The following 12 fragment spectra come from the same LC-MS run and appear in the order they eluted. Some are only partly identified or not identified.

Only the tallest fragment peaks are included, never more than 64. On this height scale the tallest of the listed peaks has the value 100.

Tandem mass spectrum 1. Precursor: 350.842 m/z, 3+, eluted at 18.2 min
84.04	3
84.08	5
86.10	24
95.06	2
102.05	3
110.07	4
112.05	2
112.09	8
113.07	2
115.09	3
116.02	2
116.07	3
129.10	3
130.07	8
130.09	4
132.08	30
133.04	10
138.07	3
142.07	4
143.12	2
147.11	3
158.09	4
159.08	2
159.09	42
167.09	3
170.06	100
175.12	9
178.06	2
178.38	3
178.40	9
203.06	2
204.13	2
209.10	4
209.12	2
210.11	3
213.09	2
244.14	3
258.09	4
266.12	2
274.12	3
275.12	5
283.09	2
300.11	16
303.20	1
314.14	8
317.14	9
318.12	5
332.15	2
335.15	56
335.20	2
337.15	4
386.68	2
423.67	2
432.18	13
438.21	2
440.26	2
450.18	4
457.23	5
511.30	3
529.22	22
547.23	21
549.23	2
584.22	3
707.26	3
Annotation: none
Top candidate: no confident match

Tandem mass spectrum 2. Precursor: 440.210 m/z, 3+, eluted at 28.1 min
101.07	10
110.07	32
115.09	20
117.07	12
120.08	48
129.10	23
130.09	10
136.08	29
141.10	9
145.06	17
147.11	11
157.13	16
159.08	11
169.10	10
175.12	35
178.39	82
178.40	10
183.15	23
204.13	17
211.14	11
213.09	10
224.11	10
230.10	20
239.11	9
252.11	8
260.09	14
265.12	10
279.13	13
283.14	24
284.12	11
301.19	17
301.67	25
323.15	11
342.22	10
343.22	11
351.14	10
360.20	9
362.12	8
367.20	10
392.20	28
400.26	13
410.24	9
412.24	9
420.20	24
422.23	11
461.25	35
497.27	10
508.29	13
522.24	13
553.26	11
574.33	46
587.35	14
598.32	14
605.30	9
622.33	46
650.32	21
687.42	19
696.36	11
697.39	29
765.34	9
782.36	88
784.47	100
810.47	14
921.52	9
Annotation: 147.11 -> y1+, 204.13 -> y2+, 367.20 -> y3+, 553.26 -> y5+, 650.32 -> y6+, 323.15 -> b4+, 522.24 -> b6+, 129.10 -> y1-H2O+, 130.09 -> y1-NH3+, 101.07 -> a2+, 110.07 -> imm H, 120.08 -> imm F, 136.08 -> imm Y
Top candidate: GAHGAQFPDAYGK (95%)

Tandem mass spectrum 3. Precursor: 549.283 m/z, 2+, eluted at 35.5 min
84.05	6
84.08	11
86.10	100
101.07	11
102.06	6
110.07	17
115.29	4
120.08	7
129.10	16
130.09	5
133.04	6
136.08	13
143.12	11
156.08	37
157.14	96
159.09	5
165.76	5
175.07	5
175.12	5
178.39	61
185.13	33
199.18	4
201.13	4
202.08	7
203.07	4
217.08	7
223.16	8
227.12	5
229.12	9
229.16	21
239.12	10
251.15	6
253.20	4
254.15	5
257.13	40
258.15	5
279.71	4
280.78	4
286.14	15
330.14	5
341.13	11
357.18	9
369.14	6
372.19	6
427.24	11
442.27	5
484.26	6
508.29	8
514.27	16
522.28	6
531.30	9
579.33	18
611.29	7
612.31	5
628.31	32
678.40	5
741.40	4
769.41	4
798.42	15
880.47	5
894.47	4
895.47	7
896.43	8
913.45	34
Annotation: 156.08 -> y1+, 257.13 -> y2+, 427.24 -> y4+, 514.27 -> y5+, 628.31 -> y6+, 741.40 -> y7+, 798.42 -> y8+, 913.45 -> y9+, 185.13 -> b2+, 357.18 -> b4+, 239.12 -> y2-H2O+, 611.29 -> y6-NH3+, 896.43 -> y9-NH3+, 157.14 -> a2+, 201.13 -> LD-CO internal, 202.08 -> NS internal, 229.12 -> LD internal, 258.15 -> SGI internal, 286.14 -> LDG internal, 372.19 -> GINS internal, 86.10 -> imm L/I, 110.07 -> imm H
Top candidate: ALDGINSGITH (99%)

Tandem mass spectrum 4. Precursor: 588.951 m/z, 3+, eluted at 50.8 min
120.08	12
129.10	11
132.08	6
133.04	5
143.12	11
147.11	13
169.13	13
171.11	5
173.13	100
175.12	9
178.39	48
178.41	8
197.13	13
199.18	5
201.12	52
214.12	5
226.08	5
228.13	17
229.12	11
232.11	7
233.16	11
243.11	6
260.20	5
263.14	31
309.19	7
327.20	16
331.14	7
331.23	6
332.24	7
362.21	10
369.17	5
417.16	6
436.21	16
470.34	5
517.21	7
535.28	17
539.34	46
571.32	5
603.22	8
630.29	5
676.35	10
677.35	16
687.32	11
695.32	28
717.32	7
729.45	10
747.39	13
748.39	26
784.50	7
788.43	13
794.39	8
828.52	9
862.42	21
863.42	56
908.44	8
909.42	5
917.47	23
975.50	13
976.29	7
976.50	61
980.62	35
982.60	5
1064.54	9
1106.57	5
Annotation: 175.12 -> y1+, 436.21 -> y4+, 535.28 -> y5+, 695.32 -> y6+, 794.39 -> y7+, 908.44 -> y8+, 171.11 -> b1+, 331.14 -> b2+, 517.21 -> b4+, 630.29 -> b5+, 687.32 -> b6+, 143.12 -> a1+, 133.04 -> imm C(cam)
Top candidate: [Carbamidomethyl]-LC[Carbamidomethyl]EGIGAVNVC[Carbamidomethyl]VSSSR (40%); alternatively anything else (60%)

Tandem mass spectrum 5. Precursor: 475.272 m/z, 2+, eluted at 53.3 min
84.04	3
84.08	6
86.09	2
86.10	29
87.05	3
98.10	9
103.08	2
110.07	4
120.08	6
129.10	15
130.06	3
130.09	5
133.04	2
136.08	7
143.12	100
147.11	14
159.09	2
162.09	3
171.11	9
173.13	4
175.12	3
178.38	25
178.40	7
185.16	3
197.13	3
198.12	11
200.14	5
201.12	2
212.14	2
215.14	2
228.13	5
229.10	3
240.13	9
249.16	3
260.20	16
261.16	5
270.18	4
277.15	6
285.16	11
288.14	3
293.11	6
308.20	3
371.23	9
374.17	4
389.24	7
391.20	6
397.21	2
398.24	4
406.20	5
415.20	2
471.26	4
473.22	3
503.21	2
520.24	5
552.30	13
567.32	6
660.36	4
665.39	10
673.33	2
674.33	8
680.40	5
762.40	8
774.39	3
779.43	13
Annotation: 147.11 -> y1+, 260.20 -> y2+, 389.24 -> y3+, 552.30 -> y4+, 665.39 -> y5+, 779.43 -> y6+, 171.11 -> b1+, 285.16 -> b2+, 398.24 -> b3+, 129.10 -> y1-H2O+, 130.09 -> y1-NH3+, 371.23 -> y3-H2O+, 762.40 -> y6-NH3+, 143.12 -> a1+, 200.14 -> NL-CO internal, 228.13 -> NL internal, 249.16 -> LY-CO internal, 277.15 -> LY internal, 293.11 -> YE internal, 391.20 -> NLY internal, 406.20 -> LYE internal, 520.24 -> NLYE internal, 84.04 -> imm E-H2O, 84.08 -> imm K-NH3, 86.10 -> imm L/I, 87.05 -> imm N, 136.08 -> imm Y
Top candidate: [Carbamidomethyl]-LNLYELK (90%)

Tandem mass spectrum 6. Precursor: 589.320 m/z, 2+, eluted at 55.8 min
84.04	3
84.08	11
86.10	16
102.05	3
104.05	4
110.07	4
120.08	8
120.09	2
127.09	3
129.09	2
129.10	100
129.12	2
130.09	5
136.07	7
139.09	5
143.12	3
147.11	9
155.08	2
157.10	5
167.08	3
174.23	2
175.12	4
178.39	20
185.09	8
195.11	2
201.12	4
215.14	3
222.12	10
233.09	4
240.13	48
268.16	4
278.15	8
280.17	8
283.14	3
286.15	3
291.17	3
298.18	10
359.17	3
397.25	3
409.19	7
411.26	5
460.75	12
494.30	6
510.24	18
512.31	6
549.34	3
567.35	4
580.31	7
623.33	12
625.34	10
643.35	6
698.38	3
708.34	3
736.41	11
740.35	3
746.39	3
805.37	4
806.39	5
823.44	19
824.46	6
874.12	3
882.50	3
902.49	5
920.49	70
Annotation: 147.11 -> y1+, 278.15 -> y2+, 409.19 -> y3+, 510.24 -> y4+, 623.33 -> y5+, 736.41 -> y6+, 823.44 -> y7+, 920.49 -> y8+, 460.75 -> y8++, 129.10 -> y1-H2O+, 130.09 -> y1-NH3+, 902.49 -> y8-H2O+, 240.13 -> b2-H2O+, 102.05 -> a1+, 580.31 -> precursor-H2O++, 157.10 -> PS-CO internal, 167.08 -> PS-H2O internal, 185.09 -> PS internal, 201.12 -> SL internal, 215.14 -> LT internal, 233.09 -> TM internal, 280.17 -> PSL-H2O internal, 298.18 -> PSL internal, 411.26 -> PSLL internal, 512.31 -> PSLLT internal, 643.35 -> PSLLTM internal, 84.04 -> imm E-H2O, 84.08 -> imm K-NH3, 86.10 -> imm L/I, 104.05 -> imm M
Top candidate: EKPSLLTMMK (99%)

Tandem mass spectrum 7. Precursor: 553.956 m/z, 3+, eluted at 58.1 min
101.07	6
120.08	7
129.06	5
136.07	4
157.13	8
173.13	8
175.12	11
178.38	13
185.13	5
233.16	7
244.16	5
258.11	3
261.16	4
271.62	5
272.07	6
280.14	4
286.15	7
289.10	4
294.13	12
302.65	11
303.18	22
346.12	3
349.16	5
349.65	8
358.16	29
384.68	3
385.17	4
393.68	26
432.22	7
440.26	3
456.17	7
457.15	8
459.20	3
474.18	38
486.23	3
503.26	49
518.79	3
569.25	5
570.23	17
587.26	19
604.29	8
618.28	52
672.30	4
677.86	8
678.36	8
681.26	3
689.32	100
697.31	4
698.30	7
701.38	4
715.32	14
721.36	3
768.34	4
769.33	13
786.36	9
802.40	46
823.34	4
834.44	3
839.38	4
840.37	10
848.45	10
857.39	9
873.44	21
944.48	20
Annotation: 175.12 -> y1+, 303.18 -> y2+, 432.22 -> y3+, 503.26 -> y4+, 618.28 -> y5+, 689.32 -> y6+, 802.40 -> y7+, 873.44 -> y8+, 286.15 -> y2-NH3+, 486.23 -> y4-NH3+, 672.30 -> y6-NH3+, 101.07 -> a1+, 157.13 -> AI-CO internal, 185.13 -> AI internal, 258.11 -> EQ internal
Top candidate: QRASLETAIADAEQR via the M+1 peak (99%)

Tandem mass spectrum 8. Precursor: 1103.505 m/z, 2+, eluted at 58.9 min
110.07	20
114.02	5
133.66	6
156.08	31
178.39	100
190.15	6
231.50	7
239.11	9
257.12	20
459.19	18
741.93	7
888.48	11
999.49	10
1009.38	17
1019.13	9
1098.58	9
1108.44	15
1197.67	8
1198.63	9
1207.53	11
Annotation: 156.08 -> y1+, 257.12 -> y2+, 459.19 -> y4+, 1009.38 -> y9+, 1108.44 -> y10+, 1207.53 -> y11+, 999.49 -> b9+, 1098.58 -> b10+, 239.11 -> y2-H2O+, 110.07 -> imm H
Top candidate: GILGYTEHQVVSSDFNSDTH (90%)

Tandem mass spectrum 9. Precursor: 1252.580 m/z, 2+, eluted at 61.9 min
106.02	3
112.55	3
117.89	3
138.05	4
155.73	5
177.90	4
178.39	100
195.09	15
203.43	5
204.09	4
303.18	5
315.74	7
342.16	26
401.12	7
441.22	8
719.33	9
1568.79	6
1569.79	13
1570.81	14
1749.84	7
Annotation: 303.18 -> y2+, 719.33 -> y6+, 195.09 -> b2+, 342.16 -> b3+, 441.22 -> b4+
Top candidate: GHFVAQDTLEC[Carbamidomethyl]QVAEVETGEQR via the M+1 peak (60%); alternatively anything else (40%)

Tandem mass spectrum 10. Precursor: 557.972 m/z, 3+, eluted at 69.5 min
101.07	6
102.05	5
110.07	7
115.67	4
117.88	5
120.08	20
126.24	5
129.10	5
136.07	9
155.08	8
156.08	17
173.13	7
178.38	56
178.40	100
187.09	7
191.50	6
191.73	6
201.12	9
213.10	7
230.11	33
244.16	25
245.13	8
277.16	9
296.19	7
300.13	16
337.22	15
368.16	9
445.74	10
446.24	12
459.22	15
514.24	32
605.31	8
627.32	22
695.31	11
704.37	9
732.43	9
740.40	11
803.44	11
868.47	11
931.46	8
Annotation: 605.31 -> y5+, 704.37 -> y6+, 803.44 -> y7+, 514.24 -> b4+, 627.32 -> b5+, 740.40 -> b6+, 868.47 -> b7+, 129.10 -> y1-H2O+, 187.09 -> y3-NH3++, 101.07 -> imm Q
Top candidate: RQNDILQVVSQGWK via the M+1 peak (90%)

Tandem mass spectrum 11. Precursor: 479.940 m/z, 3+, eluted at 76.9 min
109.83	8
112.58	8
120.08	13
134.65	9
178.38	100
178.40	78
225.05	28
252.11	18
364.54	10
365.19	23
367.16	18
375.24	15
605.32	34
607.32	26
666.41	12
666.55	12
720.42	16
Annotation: 375.24 -> y3+, 605.32 -> y5+, 252.11 -> b2+, 365.19 -> b3+, 607.32 -> b5+
Top candidate: GH[Carbamidomethyl]ILELLTEVTR (20%); alternatively [Carbamidomethyl]-GHILELLTEVTR (20%); alternatively anything else (60%)
Positional isomers that this scan does not fully resolve.

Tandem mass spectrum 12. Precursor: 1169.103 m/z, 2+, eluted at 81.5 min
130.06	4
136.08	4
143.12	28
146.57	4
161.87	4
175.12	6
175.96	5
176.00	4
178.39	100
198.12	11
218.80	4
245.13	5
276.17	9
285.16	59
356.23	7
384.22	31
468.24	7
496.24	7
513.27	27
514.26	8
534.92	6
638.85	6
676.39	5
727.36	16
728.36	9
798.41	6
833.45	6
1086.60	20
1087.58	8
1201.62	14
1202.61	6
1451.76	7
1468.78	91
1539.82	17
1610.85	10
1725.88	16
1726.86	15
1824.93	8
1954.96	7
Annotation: 175.12 -> y1+, 276.17 -> y2+, 1086.60 -> y9+, 1201.62 -> y10+, 1468.78 -> y13+, 1539.82 -> y14+, 1610.85 -> y15+, 1725.88 -> y16+, 1824.93 -> y17+, 285.16 -> b2+, 384.22 -> b3+, 513.27 -> b4+, 727.36 -> b6+, 798.41 -> b7+, 1451.76 -> y13-NH3+, 496.24 -> b4-NH3+, 143.12 -> a1+, 356.23 -> a3+
Top candidate: [Carbamidomethyl]-LNVEVDAAPAVDLNQVLNETR (65%); alternatively anything else (35%)

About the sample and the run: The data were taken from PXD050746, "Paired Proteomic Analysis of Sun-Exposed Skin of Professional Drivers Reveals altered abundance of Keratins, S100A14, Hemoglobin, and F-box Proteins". The origin of the sample is Homo sapiens. Recorded for this sample: material: facial skin (microdermabrasion sample). The protein sample was treated with trypsin for digestion. Instrument: Orbitrap Fusion Lumos; fragmentation: HCD.